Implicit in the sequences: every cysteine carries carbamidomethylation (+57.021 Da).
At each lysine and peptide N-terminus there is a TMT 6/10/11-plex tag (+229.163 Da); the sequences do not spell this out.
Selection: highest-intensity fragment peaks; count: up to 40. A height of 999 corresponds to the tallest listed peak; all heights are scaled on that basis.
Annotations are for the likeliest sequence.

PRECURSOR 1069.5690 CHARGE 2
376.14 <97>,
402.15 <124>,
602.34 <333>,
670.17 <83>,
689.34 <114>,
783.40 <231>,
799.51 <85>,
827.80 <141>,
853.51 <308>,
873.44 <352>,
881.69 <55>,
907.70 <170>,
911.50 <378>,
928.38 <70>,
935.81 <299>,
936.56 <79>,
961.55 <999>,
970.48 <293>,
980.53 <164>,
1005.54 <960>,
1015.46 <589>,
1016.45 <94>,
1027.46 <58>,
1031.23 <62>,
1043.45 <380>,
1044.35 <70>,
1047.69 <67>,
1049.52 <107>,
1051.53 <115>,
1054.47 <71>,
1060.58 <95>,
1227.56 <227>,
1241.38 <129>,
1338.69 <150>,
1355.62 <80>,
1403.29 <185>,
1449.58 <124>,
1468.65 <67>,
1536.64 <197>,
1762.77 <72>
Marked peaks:
y1+	376.14
y3+	602.34
y4+	689.34
y6+	873.44
y7+	970.48
y9+	1227.56
y10+	1355.62
y11+	1468.65
b6+	670.17
b7+	783.40
b8+	911.50
b13+	1449.58
b14+	1536.64
b16+	1762.77
y8-H2O+	1049.52
y10-NH3+	1338.69
y14-H2O++	853.51
b9-NH3+	1054.47
a9+	1043.45
precursor-H2O++	1060.58
Rank 1: AGGGPTLQCPPPSSPEK [99%]
Mods: only the fixed ones
Theoretical neutral mass: 2137.1243 Da
Intensity explained: 45%
Backbone bonds with an ion: 8 of 16
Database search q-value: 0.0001
Species: Homo sapiens

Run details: The sample comes from Homo sapiens. Protein cleavage by trypsin. MS instrument: Orbitrap Fusion | fragmentation: CID. Fragment m/z values are accurate only to about 0.5.